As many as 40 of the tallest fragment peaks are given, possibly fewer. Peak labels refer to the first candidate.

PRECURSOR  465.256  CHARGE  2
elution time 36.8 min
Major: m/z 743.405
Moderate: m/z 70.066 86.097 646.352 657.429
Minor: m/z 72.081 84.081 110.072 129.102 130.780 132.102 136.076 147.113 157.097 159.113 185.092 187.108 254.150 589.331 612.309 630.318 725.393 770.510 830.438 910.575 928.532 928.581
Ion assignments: [(132.102, "y1 +L"), (589.331, "y5"), (646.352, "y6 +G"), (743.405, "y7 +P"), (830.438, "y8 +S"), (187.108, "b2 +VS"), (725.393, "y7-H2O"), (159.113, "a2"), (157.097, "int SP-CO"), (185.092, "int SP"), (612.309, "int PGERAT"), (70.066, "imm. P"), (72.081, "imm. V"), (86.097, "imm. L/I")]
Proposed sequence: VSPGERATL (confidence 0.99)
PTMs: none | Formula: C39H68N12O14 | Calculated mass: 928.4978 Da | Matched intensity: 81% | Bond coverage: 5 of 8

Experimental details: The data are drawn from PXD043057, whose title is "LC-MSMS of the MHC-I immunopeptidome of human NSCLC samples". The biological material was derived from Homo sapiens. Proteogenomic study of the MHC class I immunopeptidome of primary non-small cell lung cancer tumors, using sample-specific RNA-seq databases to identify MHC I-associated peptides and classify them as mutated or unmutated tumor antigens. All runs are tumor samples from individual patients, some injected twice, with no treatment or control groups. Sample conditions: material: lung tumor tissue; clinical group: non-small cell lung carcinoma; extract: MHC class I immunoprecipitation (W6/32), eluted peptides. The samples were not digested with a protease. Spectra from orbitrap.